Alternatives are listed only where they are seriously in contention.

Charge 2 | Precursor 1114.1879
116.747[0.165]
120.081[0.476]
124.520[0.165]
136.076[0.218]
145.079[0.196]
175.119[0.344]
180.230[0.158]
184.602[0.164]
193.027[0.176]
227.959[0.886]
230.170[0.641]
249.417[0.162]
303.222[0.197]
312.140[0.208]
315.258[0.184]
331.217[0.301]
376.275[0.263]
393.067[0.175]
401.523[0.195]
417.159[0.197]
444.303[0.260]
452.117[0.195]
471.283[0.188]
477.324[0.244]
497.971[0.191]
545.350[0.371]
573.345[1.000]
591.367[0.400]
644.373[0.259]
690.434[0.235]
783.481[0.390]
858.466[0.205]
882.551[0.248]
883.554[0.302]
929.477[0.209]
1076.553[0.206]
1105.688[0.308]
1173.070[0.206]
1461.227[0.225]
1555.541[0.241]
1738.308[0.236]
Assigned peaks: 376.28 -> y1, 477.32 -> y2, 591.37 -> y3, 690.43 -> y4, 331.22 -> b1, 444.30 -> b2, 573.35 -> b3, 783.48 -> b5, 882.55 -> b6, 303.22 -> a1, 545.35 -> a3, 230.17 -> tag ion
Match: (+229.16)-TLEPLVLQVTTLVNTK(+229.16), probability 0.99
Chemical formula: C96[13C]8H181N21[15N]2O29; Calculated mass: 2226.3605 Da; Explained intensity: 39%; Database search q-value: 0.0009; Order not shown by the fragments: P4-L5, L7-L12

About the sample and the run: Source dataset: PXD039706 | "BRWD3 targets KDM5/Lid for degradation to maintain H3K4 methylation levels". Source species: Drosophila melanogaster. Conditions of this sample: material: embryos; time: 18-24 h after egg laying; extract: anti-HA immunoprecipitation; mixed conditions: BRWD3-HA IP and Oregon-R control IP, 3 replicates each. Digestion of the proteins employed trypsin. Setup: Orbitrap Fusion, HCD.